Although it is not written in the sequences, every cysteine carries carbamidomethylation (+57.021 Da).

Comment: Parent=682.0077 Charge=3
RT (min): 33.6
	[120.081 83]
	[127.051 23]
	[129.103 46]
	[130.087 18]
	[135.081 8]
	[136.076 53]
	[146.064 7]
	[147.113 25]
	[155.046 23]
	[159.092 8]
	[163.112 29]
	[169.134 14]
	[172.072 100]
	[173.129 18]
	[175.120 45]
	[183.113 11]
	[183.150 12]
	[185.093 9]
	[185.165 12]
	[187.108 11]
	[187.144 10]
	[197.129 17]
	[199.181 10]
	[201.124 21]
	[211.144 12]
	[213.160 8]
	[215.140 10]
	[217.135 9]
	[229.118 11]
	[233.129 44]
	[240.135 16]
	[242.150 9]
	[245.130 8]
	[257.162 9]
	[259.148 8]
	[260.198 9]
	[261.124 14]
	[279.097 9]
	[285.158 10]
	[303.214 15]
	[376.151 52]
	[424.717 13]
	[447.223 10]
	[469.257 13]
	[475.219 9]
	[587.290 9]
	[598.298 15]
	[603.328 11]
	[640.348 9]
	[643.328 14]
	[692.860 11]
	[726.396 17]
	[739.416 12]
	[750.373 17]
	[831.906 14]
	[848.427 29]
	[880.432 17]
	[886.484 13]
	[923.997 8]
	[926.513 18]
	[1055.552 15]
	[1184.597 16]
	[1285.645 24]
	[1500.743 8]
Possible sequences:
  GNLPYDVTEESIKEFFR: near certain
Modified residues: none; Mass error: +3.1 ppm; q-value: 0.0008; Precursor neutral mass: 2043.001 Da; Order taken from the database: G1-N2, S11-I12
Identified fragments: imm F 120.081, imm Y 136.076, b2-NH3 155.046, b2 172.072, VT-CO internal 173.129, y1 175.120, VT-H2O internal 183.113, LP-CO internal 183.150, VT internal 201.124, LP internal 211.144, PY-CO internal 233.129, a3 257.162, PY internal 261.124, YD internal 279.097, b3 285.158, PYD internal 376.151, y3 469.257, PYDV internal 475.219, y14³⁺ 587.290, y4 598.298, y10²⁺ 643.328, y11²⁺ 692.860, y5 726.396, y12²⁺ 750.373, y13²⁺ 831.906, y14²⁺ 880.432, y7 926.513, y8 1055.552, y9 1184.597, y10 1285.645

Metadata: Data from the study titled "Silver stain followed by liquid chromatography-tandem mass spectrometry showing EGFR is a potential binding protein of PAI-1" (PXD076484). The sample is from Homo sapiens. Experimental condition: strain: Panc-1; material: pancreatic ductal adenocarcinoma cells; treatment: pull-down with bait Flag-PAI-1; extract: anti-Flag immunoprecipitate. Digested with trypsin. Acquisition: HCD on Q Exactive Plus.